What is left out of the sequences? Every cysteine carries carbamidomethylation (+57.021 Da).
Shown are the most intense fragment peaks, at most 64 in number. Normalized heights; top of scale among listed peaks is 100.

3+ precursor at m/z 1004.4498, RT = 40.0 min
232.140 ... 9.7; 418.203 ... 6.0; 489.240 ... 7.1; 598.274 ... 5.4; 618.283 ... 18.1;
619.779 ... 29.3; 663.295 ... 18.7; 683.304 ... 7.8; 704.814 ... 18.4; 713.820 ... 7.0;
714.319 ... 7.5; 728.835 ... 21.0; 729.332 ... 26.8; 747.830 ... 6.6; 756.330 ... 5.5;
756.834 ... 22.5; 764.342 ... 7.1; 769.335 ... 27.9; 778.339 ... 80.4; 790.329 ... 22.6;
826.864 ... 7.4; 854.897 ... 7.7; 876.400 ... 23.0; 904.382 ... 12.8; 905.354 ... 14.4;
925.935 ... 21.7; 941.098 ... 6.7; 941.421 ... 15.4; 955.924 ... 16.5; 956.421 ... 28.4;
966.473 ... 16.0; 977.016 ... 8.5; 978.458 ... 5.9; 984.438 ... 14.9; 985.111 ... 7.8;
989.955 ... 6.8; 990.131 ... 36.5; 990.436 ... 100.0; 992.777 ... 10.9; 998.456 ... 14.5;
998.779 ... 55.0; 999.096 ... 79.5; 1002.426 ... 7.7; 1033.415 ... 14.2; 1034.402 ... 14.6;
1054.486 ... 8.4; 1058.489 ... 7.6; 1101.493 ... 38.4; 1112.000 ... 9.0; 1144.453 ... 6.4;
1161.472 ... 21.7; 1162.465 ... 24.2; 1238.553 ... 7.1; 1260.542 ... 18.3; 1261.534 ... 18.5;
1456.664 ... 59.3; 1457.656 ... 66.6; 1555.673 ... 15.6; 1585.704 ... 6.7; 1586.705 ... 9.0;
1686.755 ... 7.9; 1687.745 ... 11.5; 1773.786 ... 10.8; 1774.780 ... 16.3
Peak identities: y2 +GR 232.140 | y4 +GE 418.203 | y5 +A 489.240 | y6 +E 618.283 | y8 +GD 790.329 | y10 +EN 1033.415 | y11 +Q 1161.472 | y12 +V 1260.542 | y14 +PV 1456.664 | y14++ 728.835 | y15 +E 1585.704 | y16 +T 1686.755 | y17 +S 1773.786 | y18++ +H 955.924 | b8 1002.426 | b9 +V 1101.493 | b10 +H 1238.553 | b10++ 619.779 | b11++ +S 663.295 | b12++ +T 713.820 | b13 +E 1555.673 | b13++ 778.339 | b14++ +P 826.864 | b15++ +V 876.400 | b16++ +V 925.935 | b17++ +Q 989.955 | b18++ +E 1054.486 | y11-NH3 1144.453 | b12-H2O++ 704.814 | b13-H2O++ 769.335 | precursor-NH3+++ 998.779 | b12++ isotope 714.319 | y14++ isotope 729.332 | y18++ isotope 956.421 | y11 isotope 1162.465 | y14 isotope 1457.656 | y15 isotope 1586.705 | y16 isotope 1687.745 | y17 isotope 1774.780
Top hit: (carb)-FPDREENAVHSTEPVVQENGDEAGEGR
Reliability: 99%
Monoisotopic mass: 3010.3289 Da; Precursor error: -0.4 ppm; Bonds covered: 16 of 26; Organism: Homo sapiens; Measured neutral mass: 3010.328 Da

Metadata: The sample was sourced from Homo sapiens. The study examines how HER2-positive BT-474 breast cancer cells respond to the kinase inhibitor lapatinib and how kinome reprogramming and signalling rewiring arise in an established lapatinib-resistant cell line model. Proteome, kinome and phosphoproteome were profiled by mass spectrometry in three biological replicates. BT-474 cell lysates digested; full proteome fractionated by hydrophilic strong anion exchange (24 fractions) and phosphopeptides enriched and fractionated (4 fractions); LC-MS/MS on a Q Exactive. The sample: strain: BT-474; material: cultured breast cancer cells; extract: full proteome, hydrophilic strong anion exchange fractionation; fraction: 21. Digestion of the proteins employed trypsin. Tandem mass spectra were obtained by HCD.